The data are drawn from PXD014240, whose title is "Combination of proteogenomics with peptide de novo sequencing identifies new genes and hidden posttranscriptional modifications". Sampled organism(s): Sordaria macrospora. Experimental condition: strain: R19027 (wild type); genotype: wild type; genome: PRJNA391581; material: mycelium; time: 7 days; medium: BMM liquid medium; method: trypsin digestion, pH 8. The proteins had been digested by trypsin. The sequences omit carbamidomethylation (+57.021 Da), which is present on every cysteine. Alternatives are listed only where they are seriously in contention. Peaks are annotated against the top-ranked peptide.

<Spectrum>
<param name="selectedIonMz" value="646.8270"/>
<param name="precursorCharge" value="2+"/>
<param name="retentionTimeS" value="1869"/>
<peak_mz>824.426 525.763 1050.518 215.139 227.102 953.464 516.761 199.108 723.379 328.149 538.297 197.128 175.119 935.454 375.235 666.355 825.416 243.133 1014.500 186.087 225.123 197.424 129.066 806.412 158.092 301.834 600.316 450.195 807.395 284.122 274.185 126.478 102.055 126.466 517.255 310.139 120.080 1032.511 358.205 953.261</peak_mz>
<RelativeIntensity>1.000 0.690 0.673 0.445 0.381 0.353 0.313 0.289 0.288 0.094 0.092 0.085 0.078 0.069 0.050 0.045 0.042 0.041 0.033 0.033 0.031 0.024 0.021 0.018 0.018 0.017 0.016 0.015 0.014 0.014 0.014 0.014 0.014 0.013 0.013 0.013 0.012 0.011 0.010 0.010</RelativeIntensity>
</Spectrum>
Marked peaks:
m/z 175.119: y1
m/z 274.185: y2
m/z 375.235: y3
m/z 538.297: y4
m/z 666.355: y5
m/z 723.379: y6
m/z 824.426: y7
m/z 953.464: y8
m/z 1050.518: y9
m/z 525.763: y9^2+
m/z 243.133: b2
m/z 158.092: y1-NH3
m/z 358.205: y3-NH3
m/z 806.412: y7-H2O
m/z 807.395: y7-NH3
m/z 935.454: y8-H2O
m/z 1032.511: y9-H2O
m/z 516.761: y9-H2O^2+
m/z 517.255: y9-NH3^2+
m/z 225.123: b2-H2O
m/z 102.055: a1
m/z 215.139: a2
m/z 186.087: int GQ
m/z 199.108: int PE-CO
m/z 227.102: int PE
m/z 310.139: int PET-H2O
m/z 328.149: int PET
m/z 450.195: int TGQY
Putative peptide: EIPETGQYTVR
Estimated probability: 0.99
Modified residues: none | Intensity explained: 94% | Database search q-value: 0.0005 | Protein match: Fatty acid synthase subunit alpha (SMACR_00841, A0A8S8ZM27) | Cleavage: one end was not made by the enzyme | Order not shown by the fragments: E1-I2